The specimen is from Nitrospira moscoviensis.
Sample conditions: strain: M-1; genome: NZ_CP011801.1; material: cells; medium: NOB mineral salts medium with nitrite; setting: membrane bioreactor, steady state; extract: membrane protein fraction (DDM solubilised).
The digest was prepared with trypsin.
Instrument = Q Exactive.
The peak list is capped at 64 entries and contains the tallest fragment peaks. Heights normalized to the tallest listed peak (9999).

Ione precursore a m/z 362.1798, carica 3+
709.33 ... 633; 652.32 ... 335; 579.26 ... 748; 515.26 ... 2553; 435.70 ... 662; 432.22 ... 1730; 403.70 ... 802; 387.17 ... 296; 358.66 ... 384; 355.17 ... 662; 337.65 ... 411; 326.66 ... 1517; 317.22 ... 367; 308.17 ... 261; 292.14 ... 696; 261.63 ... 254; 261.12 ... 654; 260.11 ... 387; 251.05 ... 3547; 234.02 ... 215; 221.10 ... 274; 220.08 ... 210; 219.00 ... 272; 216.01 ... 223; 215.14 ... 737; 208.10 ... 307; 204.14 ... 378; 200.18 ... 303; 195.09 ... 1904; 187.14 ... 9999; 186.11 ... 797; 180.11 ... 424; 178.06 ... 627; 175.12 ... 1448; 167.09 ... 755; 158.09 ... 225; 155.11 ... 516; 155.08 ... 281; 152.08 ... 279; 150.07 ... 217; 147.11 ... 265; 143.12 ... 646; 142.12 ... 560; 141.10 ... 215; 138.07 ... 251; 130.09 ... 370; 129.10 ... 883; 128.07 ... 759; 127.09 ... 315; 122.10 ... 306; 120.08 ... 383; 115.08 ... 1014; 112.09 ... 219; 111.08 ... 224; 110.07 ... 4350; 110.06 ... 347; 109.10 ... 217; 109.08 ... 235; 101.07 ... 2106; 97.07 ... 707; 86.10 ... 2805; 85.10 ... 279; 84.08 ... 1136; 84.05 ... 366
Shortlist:
  TLPGHM(+15.99)GAER, 99%
Molecular formula: C44H73N15O15S
Intensity explained: 61%
Bonds covered: 6 of 9
Neutral mass: 1083.518 Da
Order taken from the database: T1-L2, G7-E9
Interpreted peaks:
84.05 imm. E-H2O
86.10 imm. L/I
110.07 imm. H
112.09 imm. R-NH3
127.09 internal-PG-CO
155.08 internal-PG
158.09 y1-NH3
167.09 internal-GH-CO
175.12 y1
187.14 a2
195.09 internal-GH
215.14 b2
292.14 internal-PGH
326.66 y6-CH4SO++
355.17 y7-CH4SO++
358.66 y6++
387.17 y7++
403.70 y8-CH4SO++
432.22 y4
435.70 y8++
515.26 y5-CH4SO
579.26 y5
652.32 y6-CH4SO
709.33 y7-CH4SO